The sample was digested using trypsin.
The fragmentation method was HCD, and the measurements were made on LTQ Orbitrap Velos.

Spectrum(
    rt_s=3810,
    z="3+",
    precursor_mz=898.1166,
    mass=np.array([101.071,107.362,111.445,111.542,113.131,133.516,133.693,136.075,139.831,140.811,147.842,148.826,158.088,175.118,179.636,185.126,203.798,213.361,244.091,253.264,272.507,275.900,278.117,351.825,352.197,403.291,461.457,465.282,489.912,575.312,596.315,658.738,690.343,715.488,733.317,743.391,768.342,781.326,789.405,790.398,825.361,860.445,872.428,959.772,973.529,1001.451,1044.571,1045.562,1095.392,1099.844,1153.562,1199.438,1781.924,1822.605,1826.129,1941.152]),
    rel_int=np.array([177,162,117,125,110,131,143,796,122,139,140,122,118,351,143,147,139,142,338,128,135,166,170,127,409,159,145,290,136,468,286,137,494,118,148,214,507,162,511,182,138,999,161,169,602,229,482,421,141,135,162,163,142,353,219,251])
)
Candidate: TLHLMFEEQYNELALAVDSIAER
Assignment confidence: 0.99
Other possibilities: none
Molecular formula: C119H186N30O39S
Theoretical neutral mass: 2691.3214 Da
Explained intensity: 53%
Bonds covered: 13 of 22
Measured neutral mass: 2691.328 Da
Stretches of unproven order: T1-H3, E8-E12, S19-E22
Peak identities: {"101.071": "immonium Q", "136.075": "immonium Y", "175.118": "y1", "185.126": "internal LA", "244.091": "internal NE", "352.197": "b3", "465.282": "b4", "575.312": "y5", "596.315": "b5", "690.343": "y6", "743.391": "b6", "768.342": "b12 2+", "789.405": "y7", "860.445": "y8", "872.428": "b7", "973.529": "y9", "1044.571": "y10"}